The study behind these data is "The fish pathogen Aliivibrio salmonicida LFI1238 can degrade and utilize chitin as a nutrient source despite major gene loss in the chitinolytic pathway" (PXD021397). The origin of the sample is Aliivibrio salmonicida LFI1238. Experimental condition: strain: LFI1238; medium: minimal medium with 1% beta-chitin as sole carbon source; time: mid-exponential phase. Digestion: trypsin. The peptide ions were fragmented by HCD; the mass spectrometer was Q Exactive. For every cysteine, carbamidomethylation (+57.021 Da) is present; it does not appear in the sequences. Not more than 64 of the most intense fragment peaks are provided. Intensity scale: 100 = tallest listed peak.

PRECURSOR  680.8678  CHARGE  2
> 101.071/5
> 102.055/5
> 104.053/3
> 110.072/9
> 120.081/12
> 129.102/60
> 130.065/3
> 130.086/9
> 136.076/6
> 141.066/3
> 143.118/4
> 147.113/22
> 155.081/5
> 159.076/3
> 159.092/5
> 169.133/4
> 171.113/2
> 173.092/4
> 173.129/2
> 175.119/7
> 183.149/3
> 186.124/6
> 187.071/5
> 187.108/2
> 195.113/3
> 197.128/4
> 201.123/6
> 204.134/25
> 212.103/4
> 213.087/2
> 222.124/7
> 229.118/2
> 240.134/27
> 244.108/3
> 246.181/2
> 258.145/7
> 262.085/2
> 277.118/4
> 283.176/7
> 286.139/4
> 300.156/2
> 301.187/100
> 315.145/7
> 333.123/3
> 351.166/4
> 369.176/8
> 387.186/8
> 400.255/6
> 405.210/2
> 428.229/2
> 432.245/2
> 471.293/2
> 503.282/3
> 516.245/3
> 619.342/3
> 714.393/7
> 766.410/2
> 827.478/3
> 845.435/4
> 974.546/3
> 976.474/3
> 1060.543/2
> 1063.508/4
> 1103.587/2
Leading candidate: EKEFLGWAVPGK
Reliability: near certain
Formula: C65H97N15O17; Precursor mass error: +1.7 ppm; Intensity explained: 76%; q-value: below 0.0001; Protein: Na(+)-translocating NADH-quinone reductase subunit A (nqrA, B6EIC3); Residues: 331-342; Taxon: Aliivibrio salmonicida; Order not fixed by the main ion series: E1-K2, G6-W7
Fragment assignments: 102.055 a1, 120.081 imm F, 129.102 y1-H2O, 130.086 y1-NH3, 143.118 internal LG-CO, 147.113 y1, 155.081 internal PG, 159.092 imm W, 169.133 internal VP-CO, 171.113 internal LG, 186.124 y2-H2O, 187.108 y2-NH3, 197.128 internal VP, 204.134 y2, 240.134 b2-H2O, 244.108 internal GW, 258.145 b2, 277.118 internal EF, 283.176 y3-H2O, 301.187 y3, 315.145 internal GWA, 369.176 b3-H2O, 387.186 b3, 400.255 y4, 428.229 internal LGWA, 471.293 y5, 516.245 b4-H2O, 714.393 y7, 827.478 y8, 974.546 y9, 1060.543 b9, 1103.587 y10
Probably mixed in: M(+15.99)NALVASTSQEQFTLTER (3+, m/z 681.33): 175.119 y1, 262.085 b2, 333.123 b3, 405.210 y3, 619.342 y5, 766.410 y6